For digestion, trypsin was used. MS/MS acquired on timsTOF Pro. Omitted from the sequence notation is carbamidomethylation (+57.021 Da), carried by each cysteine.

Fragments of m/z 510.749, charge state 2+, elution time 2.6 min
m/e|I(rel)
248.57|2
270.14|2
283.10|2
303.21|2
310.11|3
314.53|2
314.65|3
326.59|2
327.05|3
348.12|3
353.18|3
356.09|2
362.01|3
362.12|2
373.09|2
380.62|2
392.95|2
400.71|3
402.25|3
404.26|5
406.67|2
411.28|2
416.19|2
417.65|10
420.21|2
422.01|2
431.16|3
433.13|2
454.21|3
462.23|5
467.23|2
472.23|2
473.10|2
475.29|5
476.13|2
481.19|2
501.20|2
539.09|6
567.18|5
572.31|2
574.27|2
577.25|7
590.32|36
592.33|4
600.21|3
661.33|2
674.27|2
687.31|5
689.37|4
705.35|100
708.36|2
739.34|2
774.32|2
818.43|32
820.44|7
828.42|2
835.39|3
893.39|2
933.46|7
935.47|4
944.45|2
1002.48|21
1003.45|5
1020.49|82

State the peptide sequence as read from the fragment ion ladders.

Given a precursor m/z of 510.749 and a charge of 2+, the neutral mass equals 1019.483 Da.

y ladder as read from the C-terminus, with water plus a proton (19.018) as the base:
y2 303.21: +284.19 = tentatively K + R, order unknown
y3 404.26: +101.05 = T
y4 475.29: +71.03 = A
y5 590.32: +115.03 = D
y6 705.35: +115.03 = D
y7 818.43: +113.08 = L/I
y8 933.46: +115.03 = D
Last y ion to whole peptide (MH+): 87.03 = S

Together the steps give SDLDDAT[gap 284.19], with each open stretch written as its mass. Any L could be I.

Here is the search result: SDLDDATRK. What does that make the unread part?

284.19 Da is RK, whose residues add up to 284.196.
Calculated mass 1019.488 Da; observed 1019.483 Da.

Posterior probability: 0.99
Labelled peaks:
303.21,y2
353.18,y6++
400.71,y7-H2O++
404.26,y3
467.23,y8++
475.29,y4
572.31,y5-H2O
590.32,y5
705.35,y6
818.43,y7
933.46,y8
1020.49,precursor